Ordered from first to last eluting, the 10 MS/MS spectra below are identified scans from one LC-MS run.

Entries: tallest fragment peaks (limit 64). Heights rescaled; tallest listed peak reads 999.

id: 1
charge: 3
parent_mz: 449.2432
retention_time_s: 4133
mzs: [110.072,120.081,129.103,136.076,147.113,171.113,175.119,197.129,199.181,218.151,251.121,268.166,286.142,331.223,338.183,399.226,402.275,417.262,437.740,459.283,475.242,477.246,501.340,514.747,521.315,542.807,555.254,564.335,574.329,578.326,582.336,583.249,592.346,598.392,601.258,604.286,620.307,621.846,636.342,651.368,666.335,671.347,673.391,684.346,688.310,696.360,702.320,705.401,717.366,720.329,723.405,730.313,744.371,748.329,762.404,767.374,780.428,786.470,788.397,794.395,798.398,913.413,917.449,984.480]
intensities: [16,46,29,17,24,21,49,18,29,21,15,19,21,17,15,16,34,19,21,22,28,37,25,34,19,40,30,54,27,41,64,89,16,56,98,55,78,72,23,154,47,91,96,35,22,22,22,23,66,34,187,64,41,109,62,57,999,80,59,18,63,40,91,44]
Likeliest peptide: EGREEFPVAIAK 0.90
Explained intensity: 16%
From protein: WD40 repeat-containing protein SMU1 (BN1205_084150, B9PTG1)
Order not shown by the fragments: E1-E5, A9-I10
Peak assignments: F immonium (120.081), y1-H2O+ (129.103), y1+ (147.113), y2+ (218.151), y4+ (402.275), y5+ (501.340), b5-H2O+ (583.249), y6+ (598.392), b5+ (601.258), a6+ (720.329), b6-H2O+ (730.313), b6+ (748.329)

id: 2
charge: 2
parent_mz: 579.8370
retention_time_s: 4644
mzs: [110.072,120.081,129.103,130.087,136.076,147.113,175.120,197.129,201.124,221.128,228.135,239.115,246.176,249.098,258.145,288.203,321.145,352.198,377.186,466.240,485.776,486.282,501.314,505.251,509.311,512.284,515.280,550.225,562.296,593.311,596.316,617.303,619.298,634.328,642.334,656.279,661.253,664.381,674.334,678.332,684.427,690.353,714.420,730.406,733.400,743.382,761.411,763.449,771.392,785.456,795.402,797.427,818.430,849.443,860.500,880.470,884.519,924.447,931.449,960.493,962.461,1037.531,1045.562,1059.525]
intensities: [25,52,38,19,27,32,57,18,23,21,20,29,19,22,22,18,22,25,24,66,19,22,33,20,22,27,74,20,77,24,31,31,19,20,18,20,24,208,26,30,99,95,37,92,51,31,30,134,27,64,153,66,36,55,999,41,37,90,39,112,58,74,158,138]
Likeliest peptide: LGQPVYVNIR 0.99
Explained intensity: 37%
From protein: Uncharacterized protein (BN1205_062550, B9Q6Q4)
Order not shown by the fragments: L1-Q3, V7-N8
Peak assignments: Y immonium (136.076), y1+ (175.120), internal PV (197.129), internal NI (228.135), y2+ (288.203), y4+ (501.314), y5+ (664.381), y6+ (763.449), y7+ (860.500)

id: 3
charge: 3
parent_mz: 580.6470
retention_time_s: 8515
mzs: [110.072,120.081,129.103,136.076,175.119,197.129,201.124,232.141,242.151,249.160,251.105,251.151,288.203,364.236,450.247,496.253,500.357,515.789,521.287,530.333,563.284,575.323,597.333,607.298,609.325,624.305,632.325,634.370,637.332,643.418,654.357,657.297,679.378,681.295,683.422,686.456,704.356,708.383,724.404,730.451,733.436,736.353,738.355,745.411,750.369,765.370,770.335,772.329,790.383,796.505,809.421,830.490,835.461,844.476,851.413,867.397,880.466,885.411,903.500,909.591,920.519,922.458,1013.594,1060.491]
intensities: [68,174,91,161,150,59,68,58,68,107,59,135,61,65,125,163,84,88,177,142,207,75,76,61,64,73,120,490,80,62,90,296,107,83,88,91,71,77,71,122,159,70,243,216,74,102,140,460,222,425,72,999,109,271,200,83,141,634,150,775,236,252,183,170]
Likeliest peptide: EELTTPPQNSILELR 0.90
Explained intensity: 6%
From protein: D-3-phosphoglycerate dehydrogenase (BN1205_091750, B9PNE7)
Order not shown by the fragments: E1-N9, L12-E13
Peak assignments: y1+ (175.119), y2+ (288.203), y4+ (530.333), y10-NH3++ (575.323), y5+ (643.418), y6+ (730.451), b7-H2O+ (750.369)

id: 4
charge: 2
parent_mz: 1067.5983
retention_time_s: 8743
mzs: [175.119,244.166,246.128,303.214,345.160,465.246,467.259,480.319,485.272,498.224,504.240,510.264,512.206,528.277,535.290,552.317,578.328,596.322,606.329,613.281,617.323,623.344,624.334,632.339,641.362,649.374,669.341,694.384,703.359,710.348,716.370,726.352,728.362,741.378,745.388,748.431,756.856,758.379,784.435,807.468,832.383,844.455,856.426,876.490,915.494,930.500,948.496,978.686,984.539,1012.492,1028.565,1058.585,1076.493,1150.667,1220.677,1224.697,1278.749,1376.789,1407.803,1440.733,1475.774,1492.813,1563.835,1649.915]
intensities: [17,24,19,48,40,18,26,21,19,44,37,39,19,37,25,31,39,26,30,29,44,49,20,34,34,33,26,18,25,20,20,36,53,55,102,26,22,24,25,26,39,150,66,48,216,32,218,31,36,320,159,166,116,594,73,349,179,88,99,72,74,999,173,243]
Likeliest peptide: EQKVELEKPFVLLYDKR 0.95
Explained intensity: 27%
From protein: Heat shock protein 60 (BN1205_004250, B9PPQ1)
Order not shown by the fragments: E1-V4, E5-L6, P9-V11, L13-D15
Peak assignments: y1+ (175.119), y2+ (303.214), b4-H2O+ (467.259), b4+ (485.272), b10-NH3++ (606.329), y5+ (694.384), y6+ (807.468), b7+ (856.426), b8+ (984.539), prec-H2O++ (1058.585), y9+ (1150.667), y10+ (1278.749), y11+ (1407.803), y13+ (1649.915)
Likely co-fragmented peptide: LGGLTQAPGNPVLAVQINQDK (2+, m/z 1067.09): y4+ (504.240), y5+ (617.323), b7+ (641.362), y6+ (745.388), y7+ (844.455), y8+ (915.494), y11+ (1224.697), y14+ (1492.813)

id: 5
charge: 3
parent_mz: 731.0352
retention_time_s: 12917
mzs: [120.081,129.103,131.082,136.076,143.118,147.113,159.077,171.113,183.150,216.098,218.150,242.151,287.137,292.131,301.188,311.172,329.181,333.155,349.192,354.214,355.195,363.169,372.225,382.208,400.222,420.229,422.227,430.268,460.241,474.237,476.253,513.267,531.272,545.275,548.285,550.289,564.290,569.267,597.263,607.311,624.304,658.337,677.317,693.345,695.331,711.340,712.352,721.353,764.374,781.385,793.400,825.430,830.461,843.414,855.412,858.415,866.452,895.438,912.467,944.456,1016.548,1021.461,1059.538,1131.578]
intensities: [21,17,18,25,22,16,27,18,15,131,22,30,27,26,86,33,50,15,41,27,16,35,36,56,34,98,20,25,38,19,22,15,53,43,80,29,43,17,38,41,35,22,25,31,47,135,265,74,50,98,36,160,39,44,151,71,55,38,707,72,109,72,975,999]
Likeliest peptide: TDTAAHLAYLLYHNFPSEK 0.90
Explained intensity: 11%
Order not shown by the fragments: T1-A5, L7-A8, L10-Y12, P16-E18
Peak assignments: F immonium (120.081), y1-H2O+ (129.103), Y immonium (136.076), y1+ (147.113), y4+ (460.241), a6+ (569.267), b6+ (597.263), y5+ (607.311), b12-H2O++ (658.337), y6+ (721.353), b8+ (781.385), y7+ (858.415), y14++ (866.452), b9+ (944.456)
Likely co-fragmented peptide: GFQIWTDLAPSVK (2+, m/z 731.39): b3+ (333.155), y4+ (430.268), y8+ (830.461), y9+ (1016.548)

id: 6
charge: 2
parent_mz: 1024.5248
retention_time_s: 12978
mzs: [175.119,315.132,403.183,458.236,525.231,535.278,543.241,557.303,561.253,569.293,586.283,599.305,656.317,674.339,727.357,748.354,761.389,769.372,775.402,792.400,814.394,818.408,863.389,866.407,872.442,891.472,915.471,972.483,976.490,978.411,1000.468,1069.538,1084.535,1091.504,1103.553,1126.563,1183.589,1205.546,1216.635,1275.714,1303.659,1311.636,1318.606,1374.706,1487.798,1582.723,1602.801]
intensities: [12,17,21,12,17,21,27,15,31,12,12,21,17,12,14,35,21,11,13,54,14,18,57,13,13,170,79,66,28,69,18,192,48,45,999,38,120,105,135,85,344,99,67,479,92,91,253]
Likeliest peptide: SASSIDIASLPDVSQMASIR 0.90
Explained intensity: 67%
From protein: PUL domain-containing protein (TGRH88_013070, A0A7J6KBH0)
Order not shown by the fragments: S1-I5, P11-D12, S14-I19
Peak assignments: y1+ (175.119), b4-H2O+ (315.132), internal SSID (403.183), b6-H2O+ (543.241), b6+ (561.253), b7-H2O+ (656.317), b7+ (674.339), b8-H2O+ (727.357), y7+ (792.400), b9-H2O+ (814.394), y8+ (891.472), y19-NH3++ (972.483), y10+ (1103.553), y11+ (1216.635), y12+ (1303.659), y13+ (1374.706), y14+ (1487.798), y15+ (1602.801)

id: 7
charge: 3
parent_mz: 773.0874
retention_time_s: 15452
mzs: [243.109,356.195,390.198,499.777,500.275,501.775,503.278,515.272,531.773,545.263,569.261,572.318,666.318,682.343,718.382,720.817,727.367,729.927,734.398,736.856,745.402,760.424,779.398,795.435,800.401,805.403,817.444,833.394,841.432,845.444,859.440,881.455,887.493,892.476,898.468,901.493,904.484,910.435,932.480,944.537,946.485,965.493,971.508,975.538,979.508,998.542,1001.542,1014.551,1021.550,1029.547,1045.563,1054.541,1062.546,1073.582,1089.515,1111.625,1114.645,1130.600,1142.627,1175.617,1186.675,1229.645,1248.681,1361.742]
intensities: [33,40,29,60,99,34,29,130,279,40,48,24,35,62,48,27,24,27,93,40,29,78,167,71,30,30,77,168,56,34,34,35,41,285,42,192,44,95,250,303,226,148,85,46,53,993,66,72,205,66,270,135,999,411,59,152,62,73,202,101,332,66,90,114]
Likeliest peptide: IPPDVEQILHLPPINM(+15.99)GVYR 0.90
Explained intensity: 49%
From protein: Uncharacterized protein (TGRH88_049180, A0A7J6JWC9)
Order not shown by the fragments: I1-V5, E6-Q7, L9-H10, P13-R20
Peak assignments: y9-CH4SO++ (499.777), y9++ (531.773), internal PDVEQ (569.261), internal PDVEQI (682.343), b7+ (779.398), b8+ (892.476), y15++ (898.468), y8-CH4SO+ (901.493), b17-NH3++ (932.480), y8+ (965.493), y9-CH4SO+ (998.542), y9+ (1062.546), y10-CH4SO+ (1111.625), b10+ (1142.627), y10+ (1175.617), y11-CH4SO+ (1248.681)

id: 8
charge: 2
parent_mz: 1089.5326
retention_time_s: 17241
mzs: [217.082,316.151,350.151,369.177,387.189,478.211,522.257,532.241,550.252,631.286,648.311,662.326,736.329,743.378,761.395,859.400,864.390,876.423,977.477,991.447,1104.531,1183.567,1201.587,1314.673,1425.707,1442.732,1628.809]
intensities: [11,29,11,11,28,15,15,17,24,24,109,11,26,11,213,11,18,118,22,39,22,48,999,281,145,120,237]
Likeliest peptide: SEVAYWQLPLDDLPFNDR 0.99
Explained intensity: 100%
Order not shown by the fragments: S1-E2, P14-R18
Peak assignments: b2+ (217.082), b3+ (316.151), internal YW (350.151), b4-H2O+ (369.177), b4+ (387.189), internal YWQ (478.211), a5+ (522.257), b5-H2O+ (532.241), b5+ (550.252), y5-NH3+ (631.286), y5+ (648.311), b6+ (736.329), y6-H2O+ (743.378), y6+ (761.395), y7-NH3+ (859.400), b7+ (864.390), y7+ (876.423), b8+ (977.477), y8+ (991.447), y9+ (1104.531), y10-H2O+ (1183.567), y10+ (1201.587), y11+ (1314.673), y12-NH3+ (1425.707), y12+ (1442.732), y13+ (1628.809)

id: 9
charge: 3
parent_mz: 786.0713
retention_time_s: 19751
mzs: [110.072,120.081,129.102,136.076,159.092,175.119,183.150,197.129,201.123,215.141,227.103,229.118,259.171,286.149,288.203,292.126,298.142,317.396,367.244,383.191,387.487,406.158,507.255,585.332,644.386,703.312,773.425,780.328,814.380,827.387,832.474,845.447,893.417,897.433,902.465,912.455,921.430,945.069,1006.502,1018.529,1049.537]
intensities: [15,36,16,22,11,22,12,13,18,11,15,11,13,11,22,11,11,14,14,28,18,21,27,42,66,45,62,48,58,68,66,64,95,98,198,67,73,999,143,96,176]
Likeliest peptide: (-17.03)-QTIGMEHLITSLFEENNLRK 0.90
Explained intensity: 32%
Order not shown by the fragments: Q1-G4, M5-H7, T10-L12, N16-K20
Peak assignments: H immonium (110.072), F immonium (120.081), y1-H2O+ (129.102), b4+ (383.191), internal FEE (406.158), y5+ (644.386), y6+ (773.425), b7+ (780.328), b8+ (893.417), y7+ (902.465), b9+ (1006.502), y8+ (1049.537)

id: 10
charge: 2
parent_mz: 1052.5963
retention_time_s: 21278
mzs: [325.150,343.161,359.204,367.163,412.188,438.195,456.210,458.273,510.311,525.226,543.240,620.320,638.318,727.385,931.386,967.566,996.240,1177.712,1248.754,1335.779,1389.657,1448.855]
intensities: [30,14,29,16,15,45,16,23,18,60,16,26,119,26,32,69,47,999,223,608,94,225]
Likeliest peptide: (+42.01)-ASPSASLLSAPLPWLIVPSR 0.90
Explained intensity: 90%
Order not shown by the fragments: A1-A5, P11-L12, P13-I16, P18-R20
Peak assignments: internal SPSA (343.161), y3+ (359.204), b4-H2O+ (367.163), b5-H2O+ (438.195), b5+ (456.210), y4+ (458.273), internal LPWL (510.311), b6-H2O+ (525.226), b6+ (543.240), b7-H2O+ (638.318), y8+ (967.566), y10+ (1177.712), y11+ (1248.754), y12+ (1335.779), y13+ (1448.855)

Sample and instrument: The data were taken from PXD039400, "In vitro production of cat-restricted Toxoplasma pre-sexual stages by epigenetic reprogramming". The study covers Homo sapiens and Toxoplasma gondii RH. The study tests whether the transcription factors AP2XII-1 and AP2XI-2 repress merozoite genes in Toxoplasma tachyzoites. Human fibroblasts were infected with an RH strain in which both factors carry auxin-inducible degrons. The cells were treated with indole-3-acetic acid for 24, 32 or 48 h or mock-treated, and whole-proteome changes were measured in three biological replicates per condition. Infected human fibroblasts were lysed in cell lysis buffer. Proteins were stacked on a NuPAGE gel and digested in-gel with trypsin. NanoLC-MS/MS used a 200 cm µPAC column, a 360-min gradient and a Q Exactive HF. The sample: strain: RH AP2XII-1 mAID / AP2XI-2 mAID; material: infected human foreskin fibroblast cells; genotype: AP2XII-1 and AP2XI-2 conditional double knockdown (auxin-inducible degron); treatment: indole-3-acetic acid (AP2 depletion); time: 48 h; medium: DMEM with 10% fetal bovine serum. Cleaved with trypsin. Acquired on Q Exactive HF.